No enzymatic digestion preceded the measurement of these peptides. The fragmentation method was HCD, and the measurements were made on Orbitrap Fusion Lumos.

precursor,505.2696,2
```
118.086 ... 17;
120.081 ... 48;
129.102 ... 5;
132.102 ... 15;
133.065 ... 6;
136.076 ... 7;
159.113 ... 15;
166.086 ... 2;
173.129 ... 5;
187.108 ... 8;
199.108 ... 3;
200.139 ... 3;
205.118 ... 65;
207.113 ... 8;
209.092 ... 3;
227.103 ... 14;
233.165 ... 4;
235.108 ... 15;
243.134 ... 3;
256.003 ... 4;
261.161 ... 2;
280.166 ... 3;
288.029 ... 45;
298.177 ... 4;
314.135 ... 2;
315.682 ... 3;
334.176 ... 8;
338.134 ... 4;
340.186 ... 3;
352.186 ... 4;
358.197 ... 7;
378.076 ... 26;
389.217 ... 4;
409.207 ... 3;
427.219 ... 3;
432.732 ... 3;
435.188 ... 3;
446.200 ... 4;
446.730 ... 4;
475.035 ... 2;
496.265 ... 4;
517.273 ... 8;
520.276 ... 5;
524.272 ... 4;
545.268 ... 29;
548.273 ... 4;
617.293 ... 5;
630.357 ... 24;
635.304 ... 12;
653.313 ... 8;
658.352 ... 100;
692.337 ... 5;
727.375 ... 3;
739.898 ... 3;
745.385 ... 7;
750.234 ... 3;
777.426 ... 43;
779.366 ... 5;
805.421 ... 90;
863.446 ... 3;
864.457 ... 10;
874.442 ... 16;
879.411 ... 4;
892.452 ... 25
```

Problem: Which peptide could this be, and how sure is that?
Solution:
#1 SRDSVLFSV, probability 99%

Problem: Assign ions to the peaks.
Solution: y1 = 118.09; immonium F = 120.08; y2-18 = 187.11; y2 = 205.12; internal FS-28 = 207.11; internal LF-28 = 233.17; internal FS = 235.11; internal LF = 261.16; y3-18 = 334.18; y3 = 352.19; b4 = 446.20; b8^2 = 446.73; precursor-18^2 = 496.27; a5 = 517.27; b5 = 545.27; a6 = 630.36; b6 = 658.35; a7 = 777.43; b7 = 805.42; a8 = 864.46; b8-18 = 874.44; b8 = 892.45